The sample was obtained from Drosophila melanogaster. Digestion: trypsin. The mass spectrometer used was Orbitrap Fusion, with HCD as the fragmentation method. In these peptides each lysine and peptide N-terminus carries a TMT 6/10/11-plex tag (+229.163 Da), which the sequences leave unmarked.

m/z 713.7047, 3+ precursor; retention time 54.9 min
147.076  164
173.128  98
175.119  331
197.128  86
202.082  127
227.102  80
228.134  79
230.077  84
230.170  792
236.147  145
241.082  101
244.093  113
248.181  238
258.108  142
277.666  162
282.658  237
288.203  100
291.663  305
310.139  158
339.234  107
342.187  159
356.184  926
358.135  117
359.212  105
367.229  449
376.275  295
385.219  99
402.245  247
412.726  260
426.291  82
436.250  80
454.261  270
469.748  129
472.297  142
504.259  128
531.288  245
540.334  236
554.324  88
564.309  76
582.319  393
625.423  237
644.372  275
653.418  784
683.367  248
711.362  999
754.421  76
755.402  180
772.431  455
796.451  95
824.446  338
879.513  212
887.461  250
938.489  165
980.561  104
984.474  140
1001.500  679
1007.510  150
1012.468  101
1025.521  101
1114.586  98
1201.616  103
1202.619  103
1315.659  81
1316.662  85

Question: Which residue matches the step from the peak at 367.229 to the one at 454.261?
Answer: The difference is 87.032, which corresponds to serine (S), residue mass 87.032.

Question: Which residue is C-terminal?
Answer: That is arginine (R).

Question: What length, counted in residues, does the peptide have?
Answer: 16 residues long.

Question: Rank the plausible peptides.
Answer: HSQELNSINDQLENLR
Match confidence: 99%
Other contenders: none

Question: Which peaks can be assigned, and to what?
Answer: y1 175.119, y2 288.203, y3 402.245, y4 531.288, y5 644.372, y6 772.431, y7 887.461, y8 1001.500, y9 1114.586, y10 1201.616, y11 1315.659, b1 367.229, b2 454.261, b3 582.319, b3 2+ 291.663, b4 711.362, b4 2+ 356.184, b5 824.446, b5 2+ 412.726, b6 938.489, b6 2+ 469.748, b7 1025.521, y3-NH3 385.219, y6-H2O 754.421, y6-NH3 755.402, y8-NH3 984.474, b2-H2O 436.250, b3-H2O 564.309, b3-H2O 2+ 282.658, b7-H2O 1007.510, b7-H2O 2+ 504.259, a1 339.234, a3 554.324, a4 683.367, a5 796.451, NS internal 202.082, LN internal 228.134, ND internal 230.077, DQ internal 244.093, QE internal 258.108, NDQ internal 358.135, intact tag 230.170, y10 isotope 1202.619, y11 isotope 1316.662

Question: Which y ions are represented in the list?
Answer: y1, y2, y3, y4, y5, y6, y7, y8, y9, y10 and y11.

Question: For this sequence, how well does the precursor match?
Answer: The deviation from the calculated m/z of 713.7046 is +0.2 ppm.